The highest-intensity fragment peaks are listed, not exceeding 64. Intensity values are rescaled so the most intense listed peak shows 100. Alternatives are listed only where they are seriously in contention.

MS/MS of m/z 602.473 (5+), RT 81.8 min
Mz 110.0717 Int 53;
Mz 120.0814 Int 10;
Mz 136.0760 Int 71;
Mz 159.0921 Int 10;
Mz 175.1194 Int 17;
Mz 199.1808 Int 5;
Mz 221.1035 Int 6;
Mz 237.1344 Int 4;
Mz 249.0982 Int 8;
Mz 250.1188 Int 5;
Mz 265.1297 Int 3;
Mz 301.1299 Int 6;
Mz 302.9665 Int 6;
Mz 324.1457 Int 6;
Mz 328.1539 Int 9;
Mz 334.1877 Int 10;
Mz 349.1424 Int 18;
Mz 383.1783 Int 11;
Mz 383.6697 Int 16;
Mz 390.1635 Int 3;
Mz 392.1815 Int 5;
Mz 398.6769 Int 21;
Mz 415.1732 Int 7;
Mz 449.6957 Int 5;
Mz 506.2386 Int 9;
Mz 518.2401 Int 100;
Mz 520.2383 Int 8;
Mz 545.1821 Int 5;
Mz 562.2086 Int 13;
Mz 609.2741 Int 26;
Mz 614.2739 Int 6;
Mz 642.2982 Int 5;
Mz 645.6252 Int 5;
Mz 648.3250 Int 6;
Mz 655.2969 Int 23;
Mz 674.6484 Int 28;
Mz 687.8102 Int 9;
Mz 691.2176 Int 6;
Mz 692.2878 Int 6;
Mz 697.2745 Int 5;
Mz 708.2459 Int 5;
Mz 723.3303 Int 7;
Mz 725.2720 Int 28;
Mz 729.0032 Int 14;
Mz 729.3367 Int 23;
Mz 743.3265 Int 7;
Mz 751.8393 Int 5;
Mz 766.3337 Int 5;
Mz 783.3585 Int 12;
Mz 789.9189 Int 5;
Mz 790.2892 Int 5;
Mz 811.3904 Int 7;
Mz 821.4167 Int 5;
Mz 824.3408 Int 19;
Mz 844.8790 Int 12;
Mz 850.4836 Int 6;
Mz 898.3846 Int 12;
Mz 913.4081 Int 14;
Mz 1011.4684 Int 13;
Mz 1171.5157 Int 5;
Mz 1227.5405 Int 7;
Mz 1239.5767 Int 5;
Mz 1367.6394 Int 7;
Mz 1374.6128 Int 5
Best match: NYHM(ox)YVYPVHWQFSELDQHPMDR (0.99)
Intensity explained: 82%
Bonds covered: 17 of 22
Taxon: Homo sapiens
Residues the ladder does not order: N1-H3, S14-E15, P20-D22
Peaks accounted for:
- imm. H, 110.0717
- imm. F, 120.0814
- imm. Y, 136.0760
- imm. W, 159.0921
- y1+, 175.1194
- int. VH, 237.1344
- a2+, 250.1188
- int. YH, 301.1299
- int. HW, 324.1457
- y5++, 328.1539
- int. PVH, 334.1877
- y6-H2O++, 383.1783
- y6-NH3++, 383.6697
- y6++, 392.1815
- b3+, 415.1732
- y7++, 449.6957
- y8++, 506.2386
- y4+, 518.2401
- b4-NH3+, 545.1821
- b4+, 562.2086
- y14+++, 609.2741
- y10++, 614.2739
- y15+++, 642.2982
- int. PVHWQ, 648.3250
- y5+, 655.2969
- y16+++, 674.6484
- y11++, 687.8102
- a5+, 697.2745
- b5-NH3+, 708.2459
- b5+, 725.2720
- y17+++, 729.0032
- y17+++ M+1, 729.3367
- y12-NH3++, 743.3265
- y12++, 751.8393
- y6-NH3+, 766.3337
- y6+, 783.3585
- b6+, 824.3408
- y13++, 844.8790
- y7+, 898.3846
- y14++, 913.4081
- y8+, 1011.4684
- y10+, 1227.5405
- y11+, 1374.6128

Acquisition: The sample was sourced from Homo sapiens. Conditions of this sample: material: saliva; clinical group: healthy. Protease used: trypsin. Spectra were acquired by HCD fragmentation.